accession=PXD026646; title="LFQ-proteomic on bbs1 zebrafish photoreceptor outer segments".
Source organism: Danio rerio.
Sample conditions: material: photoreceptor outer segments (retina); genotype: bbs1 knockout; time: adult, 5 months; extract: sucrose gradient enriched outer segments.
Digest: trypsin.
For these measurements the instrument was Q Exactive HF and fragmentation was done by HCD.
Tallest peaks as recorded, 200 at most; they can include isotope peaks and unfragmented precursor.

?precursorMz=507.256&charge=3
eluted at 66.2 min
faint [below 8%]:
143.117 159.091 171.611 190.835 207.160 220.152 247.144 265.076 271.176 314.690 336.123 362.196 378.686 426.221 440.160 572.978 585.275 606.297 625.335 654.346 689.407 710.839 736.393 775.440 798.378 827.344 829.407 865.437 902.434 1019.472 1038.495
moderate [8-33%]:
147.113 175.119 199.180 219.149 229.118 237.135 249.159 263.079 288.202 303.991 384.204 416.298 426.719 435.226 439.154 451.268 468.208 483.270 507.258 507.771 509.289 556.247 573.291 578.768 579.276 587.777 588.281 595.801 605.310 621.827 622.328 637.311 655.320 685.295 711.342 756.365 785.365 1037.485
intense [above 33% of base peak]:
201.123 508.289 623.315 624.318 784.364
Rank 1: VFVHGDELDGYLR
Certainty: 0.99
Modifications: none; Monoisotopic mass: 1518.7467 Da; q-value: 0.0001; Protein match: Cellular retinaldehyde-binding protein a (rlbp1a, Q6PC74); Residues: 265-277; Taxon: Danio rerio
Peak identities:
y5: 623.32
b7: 784.36
internal LD-CO: 201.12
y5 13C: 624.32
a2: 219.15
y10^2+ 13C: 588.28
y2: 288.20
y1: 175.12
y10^2+: 587.78
b7 13C: 785.37
parent^3+: 507.26
y9: 1037.49
a7: 756.37
y10-H2O^2+: 578.77
internal VH: 237.14
y3: 451.27
b6: 655.32
internal FVH: 384.20
internal LD: 229.12
y5-H2O: 605.31
b4: 483.27
internal HGDE: 439.15
y12^2+ 13C: 711.34
y11^2+: 637.31
y6: 736.39
y7: 865.44
y12^2+: 710.84
y9-H2O: 1019.47
b2: 247.14
y9 13C: 1038.50
y2-NH3: 271.18
y5-NH3: 606.30
a2 13C: 220.15